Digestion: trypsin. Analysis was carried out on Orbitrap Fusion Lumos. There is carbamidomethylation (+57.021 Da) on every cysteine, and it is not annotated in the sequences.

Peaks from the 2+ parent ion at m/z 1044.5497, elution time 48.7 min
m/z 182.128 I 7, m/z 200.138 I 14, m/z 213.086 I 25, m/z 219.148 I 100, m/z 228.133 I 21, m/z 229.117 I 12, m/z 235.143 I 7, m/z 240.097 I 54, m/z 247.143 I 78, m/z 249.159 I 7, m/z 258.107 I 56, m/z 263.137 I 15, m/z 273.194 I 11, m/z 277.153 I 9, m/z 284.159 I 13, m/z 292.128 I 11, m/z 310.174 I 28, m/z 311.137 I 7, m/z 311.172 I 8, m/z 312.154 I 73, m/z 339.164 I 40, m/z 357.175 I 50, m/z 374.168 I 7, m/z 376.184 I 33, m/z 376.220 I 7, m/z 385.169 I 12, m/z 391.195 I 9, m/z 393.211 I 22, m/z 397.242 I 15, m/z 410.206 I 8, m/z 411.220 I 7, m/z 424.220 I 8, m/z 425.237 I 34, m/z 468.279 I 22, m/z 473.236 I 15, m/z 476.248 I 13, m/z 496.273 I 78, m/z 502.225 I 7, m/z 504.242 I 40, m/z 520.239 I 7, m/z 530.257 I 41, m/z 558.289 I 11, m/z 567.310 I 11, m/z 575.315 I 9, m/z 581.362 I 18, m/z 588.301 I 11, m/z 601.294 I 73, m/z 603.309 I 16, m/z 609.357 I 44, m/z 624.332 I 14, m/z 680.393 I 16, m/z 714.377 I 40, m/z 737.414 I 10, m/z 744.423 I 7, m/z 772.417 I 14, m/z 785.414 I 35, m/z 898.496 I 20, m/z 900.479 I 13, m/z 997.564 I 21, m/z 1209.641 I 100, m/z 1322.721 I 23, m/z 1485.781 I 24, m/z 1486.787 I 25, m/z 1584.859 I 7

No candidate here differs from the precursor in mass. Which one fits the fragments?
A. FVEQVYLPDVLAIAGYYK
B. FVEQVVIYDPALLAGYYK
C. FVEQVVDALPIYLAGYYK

FVEQVYLPDVLAIAGYYK, option A. How many b and y ions match? 16 for A, 12 for B and 11 for C.

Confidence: secure, 99%
Interpreted peaks: y2 310.174; y3 473.236; y4 530.257; y5 601.294; y6 714.377; y7 785.414; y8 898.496; y9 997.564; y11 1209.641; y12 1322.721; y13 1485.781; y14 1584.859; b2 247.143; b3 376.184; b4 504.242; b5 603.309; a2 219.148; a4 476.248; a5 575.315; int(QV-28) 200.138; int(PD) 213.086; int(QV) 228.133; int(VE) 229.117; int(VY-28) 235.143; int(EQ-18) 240.097; int(YL-28) 249.159; int(EQ) 258.107; int(VY) 263.137; int(YL) 277.153; int(AGY) 292.128; int(PDV) 312.154; int(VEQ-18) 339.164; int(VEQ) 357.175; int(VYL) 376.220; int(QVY) 391.195; int(LPDV) 425.237; int(PDVLA) 496.273; int(EQVY) 520.239; int(PDVLAI) 609.357; y13+i 1486.787